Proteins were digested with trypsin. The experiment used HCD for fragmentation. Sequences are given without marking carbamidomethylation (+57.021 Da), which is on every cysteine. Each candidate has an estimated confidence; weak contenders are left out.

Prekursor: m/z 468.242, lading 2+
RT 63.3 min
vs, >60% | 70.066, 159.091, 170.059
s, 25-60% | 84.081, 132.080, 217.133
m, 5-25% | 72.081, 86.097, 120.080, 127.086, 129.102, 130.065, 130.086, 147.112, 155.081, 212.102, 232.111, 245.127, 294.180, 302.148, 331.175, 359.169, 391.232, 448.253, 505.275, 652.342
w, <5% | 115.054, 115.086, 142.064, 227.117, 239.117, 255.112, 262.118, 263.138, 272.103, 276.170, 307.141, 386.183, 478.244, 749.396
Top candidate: WPFGGPFK
Estimated probability: 99%
Mods: none | Molecular formula: C49H62N10O9 | Monoisotopic mass: 934.4701 Da | Cleavages seen: 7 of 7 | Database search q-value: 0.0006 | Neutral mass: 934.469 Da
Annotated peaks: imm. P 70.066; imm. W 159.091; int PF-CO 217.133; imm. K-NH3 84.081; imm. F 120.080; y1-H2O 129.102; y1 147.112; int GGP 212.102; y1-NH3 130.086; int GP 155.081; y5 505.275; int PF 245.127; y3 391.232; int GP-CO 127.086; y2 294.180; int PFGG 359.169; y4 448.253; y6 652.342; int PFG 302.148; y7 749.396; int FGG 262.118; y2-H2O 276.170